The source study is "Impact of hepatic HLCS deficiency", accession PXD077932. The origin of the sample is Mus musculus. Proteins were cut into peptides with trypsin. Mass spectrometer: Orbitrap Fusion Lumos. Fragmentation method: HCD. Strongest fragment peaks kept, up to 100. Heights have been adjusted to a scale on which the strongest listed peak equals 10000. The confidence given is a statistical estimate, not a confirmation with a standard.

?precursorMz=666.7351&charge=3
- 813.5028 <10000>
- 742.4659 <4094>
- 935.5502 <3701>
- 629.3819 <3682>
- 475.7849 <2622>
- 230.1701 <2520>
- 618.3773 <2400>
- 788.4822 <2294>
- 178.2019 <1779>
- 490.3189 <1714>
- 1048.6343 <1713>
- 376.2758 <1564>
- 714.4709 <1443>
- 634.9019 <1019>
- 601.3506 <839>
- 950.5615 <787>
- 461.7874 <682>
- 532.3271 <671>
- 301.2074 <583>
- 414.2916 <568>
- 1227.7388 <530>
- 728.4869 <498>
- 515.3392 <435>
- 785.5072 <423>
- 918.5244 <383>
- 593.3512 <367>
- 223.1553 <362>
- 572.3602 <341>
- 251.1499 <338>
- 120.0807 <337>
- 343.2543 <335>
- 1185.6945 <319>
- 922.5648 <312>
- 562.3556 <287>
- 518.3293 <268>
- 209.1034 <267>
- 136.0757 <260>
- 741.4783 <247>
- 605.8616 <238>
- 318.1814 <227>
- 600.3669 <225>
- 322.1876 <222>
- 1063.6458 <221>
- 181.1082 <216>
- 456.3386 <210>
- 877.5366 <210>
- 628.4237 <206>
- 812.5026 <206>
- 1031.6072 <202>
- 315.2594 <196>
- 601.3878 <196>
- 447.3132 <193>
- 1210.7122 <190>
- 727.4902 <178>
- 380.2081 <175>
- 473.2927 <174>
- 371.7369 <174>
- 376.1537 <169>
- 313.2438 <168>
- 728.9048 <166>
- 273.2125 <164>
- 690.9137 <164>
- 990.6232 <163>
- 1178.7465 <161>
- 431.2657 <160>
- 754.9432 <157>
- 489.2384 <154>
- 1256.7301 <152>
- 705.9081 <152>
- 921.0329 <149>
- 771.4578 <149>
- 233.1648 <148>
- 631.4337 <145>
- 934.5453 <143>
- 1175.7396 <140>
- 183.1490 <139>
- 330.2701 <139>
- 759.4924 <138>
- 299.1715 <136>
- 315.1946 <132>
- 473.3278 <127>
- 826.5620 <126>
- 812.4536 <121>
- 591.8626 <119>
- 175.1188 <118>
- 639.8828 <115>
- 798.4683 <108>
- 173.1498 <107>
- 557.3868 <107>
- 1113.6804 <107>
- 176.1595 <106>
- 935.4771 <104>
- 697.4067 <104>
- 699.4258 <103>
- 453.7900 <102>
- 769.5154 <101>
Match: (tmt)-ALTGGIAHLFK(ac)QNK(tmt) (confidence 90%)
Mods: a TMT 6/10/11-plex tag on the N-terminus, acetylation on K11 and a TMT 6/10/11-plex tag on K14; Precursor error: +0.3 ppm; Intensity explained: 80%; Bonds covered: 13 of 13; Source protein: Dihydrolipoyl dehydrogenase, mitochondrial (Dld, O08749); Protein positions: 133-146; Neutral mass: 1997.183 Da; Order not shown by the fragments: none
Interpreted peaks: 813.5028: b7 | 742.4659: b6 | 935.5502: y5 | 629.3819: b5 | 475.7849: b8^2 | 230.1701: cleaved tag | 618.3773: y3 | 788.4822: y4 | 490.3189: y2 | 1048.6343: y6 | 376.2758: y1 | 714.4709: a6 | 601.3506: y3-17 | 950.5615: b8 | 532.3271: b9^2 | 301.2074: b1 | 414.2916: b2 | 515.3392: b3 | 785.5072: a7 | 918.5244: y5-17 | 593.3512: y7^2 | 223.1553: internal HL-28 | 572.3602: b4 | 251.1499: internal HL | 120.0807: immonium F | 1185.6945: y7 | 922.5648: a8 | 209.1034: internal AH | 605.8616: b10^2 | 318.1814: internal FK(ac) | 600.3669: y3-18 | 322.1876: internal IAH | 1063.6458: b9 | 181.1082: internal AH-28 | 1031.6072: y6-17 | 601.3878: a5 | 1210.7122: b10 | 473.2927: y2-17 | 273.2125: a1 | 690.9137: b11^2 | 431.2657: internal LFK(ac) | 754.9432: b12^2 | 1256.7301: y8 | 771.4578: y4-17 | 299.1715: internal K(ac)Q